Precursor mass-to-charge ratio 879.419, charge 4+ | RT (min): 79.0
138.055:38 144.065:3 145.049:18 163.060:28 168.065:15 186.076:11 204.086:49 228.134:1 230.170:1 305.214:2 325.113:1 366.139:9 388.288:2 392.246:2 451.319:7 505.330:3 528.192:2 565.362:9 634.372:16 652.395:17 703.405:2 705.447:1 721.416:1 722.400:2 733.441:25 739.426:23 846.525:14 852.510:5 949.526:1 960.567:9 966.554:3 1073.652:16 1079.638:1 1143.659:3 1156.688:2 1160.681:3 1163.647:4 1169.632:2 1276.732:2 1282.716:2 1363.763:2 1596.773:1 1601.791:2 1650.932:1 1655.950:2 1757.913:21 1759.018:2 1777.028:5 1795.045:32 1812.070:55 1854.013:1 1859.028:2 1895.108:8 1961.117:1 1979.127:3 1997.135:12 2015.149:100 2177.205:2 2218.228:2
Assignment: (tmtpro)-SLEVLN(HexNAc2Hex8)LSSNK(tmtpro)
Confidence: 0.90
Molecular formula: C131[13C]14H246N18[15N]4O75
Share of listed intensity explained: 74%
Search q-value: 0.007
Observed mass: 3513.647 Da
Order taken from the database: none
Fragment ions: 138.055 = oxonium HexNAc fragment, 144.065 = oxonium HexNAc fragment, 168.065 = oxonium HexNAc-2H2O, 186.076 = oxonium HexNAc-H2O, 204.086 = oxonium HexNAc, 228.134 = internal-LN, 305.214 = tag ion, 366.139 = oxonium HexHexNAc, 392.246 = b1, 451.319 = y1, 505.330 = b2, 528.192 = oxonium Hex2HexNAc, 565.362 = y2, 634.372 = b3, 652.395 = y3, 705.447 = a4, 721.416 = y4-H2O, 722.400 = y4-NH3, 733.441 = b4, 739.426 = y4, 846.525 = b5, 852.510 = y5, 949.526 = y6-NH3, 960.567 = b6, 966.554 = y6, 1073.652 = b7, 1079.638 = y7, 1143.659 = b8-NH3, 1160.681 = b8, 1812.070 = Y0, 2015.149 = Y1, 2218.228 = Y2

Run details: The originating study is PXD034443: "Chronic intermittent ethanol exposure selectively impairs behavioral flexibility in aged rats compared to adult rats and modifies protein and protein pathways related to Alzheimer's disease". The sample derives from Rattus norvegicus. Digest: trypsin. The peptides were measured on Q Exactive HF.